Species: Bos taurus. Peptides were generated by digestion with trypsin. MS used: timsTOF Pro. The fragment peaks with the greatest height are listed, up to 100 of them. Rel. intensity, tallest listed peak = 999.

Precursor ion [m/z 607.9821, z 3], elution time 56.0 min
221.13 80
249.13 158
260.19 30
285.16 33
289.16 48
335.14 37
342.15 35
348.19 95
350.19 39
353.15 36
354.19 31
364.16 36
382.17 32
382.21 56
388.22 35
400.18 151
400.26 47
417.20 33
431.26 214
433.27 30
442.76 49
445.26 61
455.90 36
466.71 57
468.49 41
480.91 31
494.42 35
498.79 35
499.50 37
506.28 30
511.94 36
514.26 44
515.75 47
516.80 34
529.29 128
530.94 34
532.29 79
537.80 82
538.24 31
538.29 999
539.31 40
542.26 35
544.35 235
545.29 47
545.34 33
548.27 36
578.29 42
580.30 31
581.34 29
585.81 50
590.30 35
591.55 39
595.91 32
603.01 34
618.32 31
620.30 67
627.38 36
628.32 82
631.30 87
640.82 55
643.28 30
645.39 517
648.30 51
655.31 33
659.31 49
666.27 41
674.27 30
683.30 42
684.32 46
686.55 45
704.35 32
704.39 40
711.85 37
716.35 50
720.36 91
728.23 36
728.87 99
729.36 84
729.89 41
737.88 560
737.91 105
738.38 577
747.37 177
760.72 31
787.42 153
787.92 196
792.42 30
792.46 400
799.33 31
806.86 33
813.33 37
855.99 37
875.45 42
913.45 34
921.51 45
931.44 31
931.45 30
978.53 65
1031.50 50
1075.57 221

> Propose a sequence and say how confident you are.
{"TFVPSSQPGQ[Deamidated]FTLGNIK": "98%"}

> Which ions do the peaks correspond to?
[(538.29, "y10++"), (738.38, "y14++ isotope"), (737.88, "y14++"), (645.39, "y6"), (792.46, "y7"), (544.35, "y5"), (1075.57, "y10"), (431.26, "y4"), (787.92, "y15++ isotope"), (747.37, "b7"), (249.13, "b2"), (787.42, "y15++"), (400.18, "internal PSSQ"), (529.29, "y10-H2O++"), (728.87, "y14-H2O++"), (348.19, "b3"), (729.36, "b7-H2O"), (221.13, "a2"), (978.53, "y9"), (921.51, "y8"), (514.26, "b5-H2O"), (627.38, "y6-H2O"), (388.22, "y7-NH3++"), (285.16, "internal LGN"), (260.19, "y2")]